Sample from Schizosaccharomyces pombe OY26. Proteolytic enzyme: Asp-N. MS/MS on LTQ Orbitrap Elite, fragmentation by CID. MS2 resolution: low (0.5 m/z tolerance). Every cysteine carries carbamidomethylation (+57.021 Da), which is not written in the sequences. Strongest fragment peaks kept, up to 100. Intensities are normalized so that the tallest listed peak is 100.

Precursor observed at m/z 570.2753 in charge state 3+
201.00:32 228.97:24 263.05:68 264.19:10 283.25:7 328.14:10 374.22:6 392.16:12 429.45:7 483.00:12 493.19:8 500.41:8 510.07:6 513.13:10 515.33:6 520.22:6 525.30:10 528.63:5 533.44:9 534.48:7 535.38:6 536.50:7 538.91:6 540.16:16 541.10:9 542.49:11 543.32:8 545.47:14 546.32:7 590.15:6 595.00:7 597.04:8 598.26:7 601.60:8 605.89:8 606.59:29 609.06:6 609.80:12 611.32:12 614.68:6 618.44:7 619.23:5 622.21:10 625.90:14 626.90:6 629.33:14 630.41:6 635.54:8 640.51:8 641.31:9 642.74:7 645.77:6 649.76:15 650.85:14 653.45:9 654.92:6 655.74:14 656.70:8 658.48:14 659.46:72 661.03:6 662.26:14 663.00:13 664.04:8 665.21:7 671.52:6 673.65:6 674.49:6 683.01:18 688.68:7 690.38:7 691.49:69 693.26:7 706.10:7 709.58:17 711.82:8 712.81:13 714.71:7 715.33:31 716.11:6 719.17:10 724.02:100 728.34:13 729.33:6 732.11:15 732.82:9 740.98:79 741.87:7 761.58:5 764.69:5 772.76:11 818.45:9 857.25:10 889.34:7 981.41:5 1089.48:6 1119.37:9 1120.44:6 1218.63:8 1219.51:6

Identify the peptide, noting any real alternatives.
DLVTEAVEKANM[+15.9949]EPF
Probability: 99%

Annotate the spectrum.
mz,ion
201.00,a2
228.97,b2
263.05,y2
328.14,b3
374.22,y3-18
392.16,y3
493.19,b9^2
540.16,b5-18
611.32,b6-18
629.33,b6
630.41,b6 iso1
653.45,y5
659.46,b12^2
691.49,y12^2
715.33,b13-18^2 or b13-17^2
724.02,b13^2 or y6
728.34,b7
729.33,b7 iso1
740.98,y13^2
772.76,b14^2
857.25,b8
981.41,y8

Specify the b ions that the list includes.
b2, b3, b6, b7, b8, b9, b12 and b14.

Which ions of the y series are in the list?
y2, y3, y5, y8, y12 and y13.

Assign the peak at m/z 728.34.
The ion b7 gives the peak at m/z 728.34; it corresponds to the first 7 residues (DLVTEAV), charge 1+.